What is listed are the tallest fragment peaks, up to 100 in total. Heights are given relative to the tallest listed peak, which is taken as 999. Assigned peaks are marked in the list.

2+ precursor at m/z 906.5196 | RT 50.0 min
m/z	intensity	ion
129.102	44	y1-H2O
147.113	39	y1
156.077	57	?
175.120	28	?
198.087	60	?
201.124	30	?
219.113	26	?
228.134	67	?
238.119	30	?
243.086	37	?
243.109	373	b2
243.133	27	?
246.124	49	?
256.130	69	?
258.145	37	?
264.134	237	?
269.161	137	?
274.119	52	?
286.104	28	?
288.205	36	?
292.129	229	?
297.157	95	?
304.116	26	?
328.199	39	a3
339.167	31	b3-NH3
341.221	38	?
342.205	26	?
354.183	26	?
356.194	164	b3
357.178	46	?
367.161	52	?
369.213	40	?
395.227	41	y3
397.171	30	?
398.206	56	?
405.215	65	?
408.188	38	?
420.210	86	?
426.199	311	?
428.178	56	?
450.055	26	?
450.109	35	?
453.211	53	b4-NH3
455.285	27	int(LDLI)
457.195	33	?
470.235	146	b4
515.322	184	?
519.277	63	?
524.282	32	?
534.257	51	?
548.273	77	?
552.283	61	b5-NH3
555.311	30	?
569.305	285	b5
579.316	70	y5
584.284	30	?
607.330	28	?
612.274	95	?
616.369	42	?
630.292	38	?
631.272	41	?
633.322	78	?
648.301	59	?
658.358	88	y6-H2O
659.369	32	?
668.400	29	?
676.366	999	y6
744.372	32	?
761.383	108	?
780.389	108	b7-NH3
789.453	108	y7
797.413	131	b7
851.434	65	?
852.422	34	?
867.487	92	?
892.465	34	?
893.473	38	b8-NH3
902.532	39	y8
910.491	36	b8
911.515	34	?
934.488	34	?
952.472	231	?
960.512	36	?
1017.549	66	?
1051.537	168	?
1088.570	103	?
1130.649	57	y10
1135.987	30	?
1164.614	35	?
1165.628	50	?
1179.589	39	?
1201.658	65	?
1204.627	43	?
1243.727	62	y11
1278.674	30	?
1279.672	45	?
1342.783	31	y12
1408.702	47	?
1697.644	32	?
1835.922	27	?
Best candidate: [+57.0215]-ANINVLDLIIPPSFTK, 0.70 / another sequence or form, 0.30

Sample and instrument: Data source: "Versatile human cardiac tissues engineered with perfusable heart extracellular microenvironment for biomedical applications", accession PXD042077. Sample origin: Sus scrofa domesticus. Conditions of this sample: material: decellularized heart extracellular matrix hydrogel. Digestion of the proteins employed trypsin. Tandem mass spectra were obtained on Q Exactive HF by means of HCD fragmentation.